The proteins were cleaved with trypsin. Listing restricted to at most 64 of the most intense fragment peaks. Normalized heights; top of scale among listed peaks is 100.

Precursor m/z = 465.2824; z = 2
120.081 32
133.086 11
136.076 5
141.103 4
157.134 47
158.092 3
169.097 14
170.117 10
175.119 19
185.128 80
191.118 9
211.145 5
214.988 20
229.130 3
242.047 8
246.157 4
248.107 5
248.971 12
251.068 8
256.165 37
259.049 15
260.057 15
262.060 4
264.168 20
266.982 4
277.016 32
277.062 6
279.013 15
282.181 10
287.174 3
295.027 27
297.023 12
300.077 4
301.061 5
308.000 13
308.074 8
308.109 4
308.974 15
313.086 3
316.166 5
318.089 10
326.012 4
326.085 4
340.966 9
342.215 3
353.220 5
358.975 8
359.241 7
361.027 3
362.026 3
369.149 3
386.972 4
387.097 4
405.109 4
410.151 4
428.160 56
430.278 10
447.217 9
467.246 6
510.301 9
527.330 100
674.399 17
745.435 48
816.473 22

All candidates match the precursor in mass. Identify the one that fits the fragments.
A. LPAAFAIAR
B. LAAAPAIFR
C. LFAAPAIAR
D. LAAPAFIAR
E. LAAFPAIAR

Choose E, LAAFPAIAR. Match counts for b and y ions: 8 for A, 6 for B, 7 for C, 9 for D and 11 for E.

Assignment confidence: secure, 99%
Interpreted peaks: immonium F = 120.081, internal PA-CO = 141.103, a2 = 157.134, y1-NH3 = 158.092, internal PA = 169.097, y1 = 175.119, b2 = 185.128, y2-NH3 = 229.130, y2 = 246.157, b3 = 256.165, y5^2 = 264.168, internal PAI = 282.181, internal AFP = 316.166, y3-NH3 = 342.215, internal PAIA = 353.220, y3 = 359.241, y4 = 430.278, y5-NH3 = 510.301, y5 = 527.330, y6 = 674.399, y7 = 745.435, y8 = 816.473